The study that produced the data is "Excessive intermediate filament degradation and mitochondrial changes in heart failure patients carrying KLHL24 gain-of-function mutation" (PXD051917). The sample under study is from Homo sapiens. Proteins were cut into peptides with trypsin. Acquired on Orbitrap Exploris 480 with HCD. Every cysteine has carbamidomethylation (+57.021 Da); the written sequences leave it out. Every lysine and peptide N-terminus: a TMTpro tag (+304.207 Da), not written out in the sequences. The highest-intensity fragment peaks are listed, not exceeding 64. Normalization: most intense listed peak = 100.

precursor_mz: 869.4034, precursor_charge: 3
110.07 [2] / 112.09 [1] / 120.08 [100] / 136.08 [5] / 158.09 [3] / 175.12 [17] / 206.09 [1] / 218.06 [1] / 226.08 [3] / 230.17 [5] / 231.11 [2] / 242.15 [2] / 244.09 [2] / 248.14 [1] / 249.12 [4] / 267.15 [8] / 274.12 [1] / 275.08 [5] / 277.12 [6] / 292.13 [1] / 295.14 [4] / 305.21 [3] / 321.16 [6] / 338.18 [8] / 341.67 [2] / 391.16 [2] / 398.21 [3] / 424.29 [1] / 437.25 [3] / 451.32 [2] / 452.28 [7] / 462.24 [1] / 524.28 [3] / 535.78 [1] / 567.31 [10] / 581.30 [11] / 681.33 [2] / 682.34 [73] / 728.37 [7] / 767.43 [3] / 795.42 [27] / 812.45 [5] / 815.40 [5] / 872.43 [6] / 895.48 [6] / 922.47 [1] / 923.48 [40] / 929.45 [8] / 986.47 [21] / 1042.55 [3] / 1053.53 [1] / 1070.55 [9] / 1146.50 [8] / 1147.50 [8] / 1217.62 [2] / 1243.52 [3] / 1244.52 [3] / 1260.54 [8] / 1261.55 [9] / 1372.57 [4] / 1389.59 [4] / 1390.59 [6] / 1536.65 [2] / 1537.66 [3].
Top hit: FDDLQFFENCGGGSFGSVYR (99%)
Elemental formula: C111[13C]7H165N27[15N]2O36S
Precursor mass error: +0.6 ppm
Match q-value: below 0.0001
Species: Homo sapiens
Observed mass: 2605.188 Da
Order taken from the database: none
Ions assigned:
110.07 [2] [unassigned] / 112.09 [1] [immonium R-NH3] / 120.08 [100] [immonium F] / 136.08 [5] [immonium Y] / 158.09 [3] [y1-NH3] / 175.12 [17] [y1] / 206.09 [1] [unassigned] / 218.06 [1] [CG internal] / 226.08 [3] [EN-H2O internal] / 230.17 [5] [unassigned] / 231.11 [2] [unassigned] / 242.15 [2] [LQ internal] / 244.09 [2] [EN internal] / 248.14 [1] [unassigned] / 249.12 [4] [FE-CO internal] / 267.15 [8] [FF-CO internal] / 274.12 [1] [GSF-H2O internal] / 275.08 [5] [NC internal] / 277.12 [6] [FE internal] / 292.13 [1] [GSF internal] / 295.14 [4] [FF internal] / 305.21 [3] [whole tag] / 321.16 [6] [y2-NH3] / 338.18 [8] [y2] / 341.67 [2] [unassigned] / 391.16 [2] [FEN internal] / 398.21 [3] [unassigned] / 424.29 [1] [a1] / 437.25 [3] [y3] / 451.32 [2] [unassigned] / 452.28 [7] [b1] / 462.24 [1] [unassigned] / 524.28 [3] [y4] / 535.78 [1] [unassigned] / 567.31 [10] [b2] / 581.30 [11] [y5] / 681.33 [2] [unassigned] / 682.34 [73] [b3] / 728.37 [7] [y6] / 767.43 [3] [a4] / 795.42 [27] [b4] / 812.45 [5] [unassigned] / 815.40 [5] [y7] / 872.43 [6] [y8] / 895.48 [6] [a5] / 922.47 [1] [unassigned] / 923.48 [40] [b5] / 929.45 [8] [y9] / 986.47 [21] [y10] / 1042.55 [3] [a6] / 1053.53 [1] [b6-NH3] / 1070.55 [9] [b6] / 1146.50 [8] [y11] / 1147.50 [8] [y11+i] / 1217.62 [2] [b7] / 1243.52 [3] [y12-NH3] / 1244.52 [3] [y12-NH3+i] / 1260.54 [8] [y12] / 1261.55 [9] [y12+i] / 1372.57 [4] [y13-NH3] / 1389.59 [4] [y13] / 1390.59 [6] [y13+i] / 1536.65 [2] [y14] / 1537.66 [3] [y14+i].